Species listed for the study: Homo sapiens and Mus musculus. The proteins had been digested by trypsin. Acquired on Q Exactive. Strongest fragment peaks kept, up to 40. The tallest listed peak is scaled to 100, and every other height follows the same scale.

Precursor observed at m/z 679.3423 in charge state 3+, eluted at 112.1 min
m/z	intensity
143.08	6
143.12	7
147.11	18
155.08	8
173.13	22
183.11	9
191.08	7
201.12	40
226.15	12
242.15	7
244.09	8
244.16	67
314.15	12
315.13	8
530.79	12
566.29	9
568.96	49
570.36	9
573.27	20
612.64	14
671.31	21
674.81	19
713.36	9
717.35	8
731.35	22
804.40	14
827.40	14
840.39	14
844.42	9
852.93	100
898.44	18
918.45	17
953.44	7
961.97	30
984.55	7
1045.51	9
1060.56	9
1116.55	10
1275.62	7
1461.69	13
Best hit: ISMPGFKGEGPEVDVNLPK, carrying a sodium ion in place of a proton (+21.982 Da) at an undetermined site - very likely
Source protein: Neuroblast differentiation-associated protein AHNAK (AHNAK, Q09666)
Peak identities: 852.93 [y16++], 244.16 [y2+], 568.96 [y16+++], 201.12 [b2+], 961.97 [y18++], 173.13 [a2+], 147.11 [y1+], 918.45 [y17++], 612.64 [y17+++], 804.40 [y15++], 840.39 [b16++], 314.15 [b3-H2O+], 226.15 [y2-H2O+], 183.11 [b2-H2O+], 844.42 [y16-NH3++], 570.36 [y5+], 244.09 [int GEG], 155.08 [int PG], 953.44 [y18-NH3++], 1275.62 [y12+]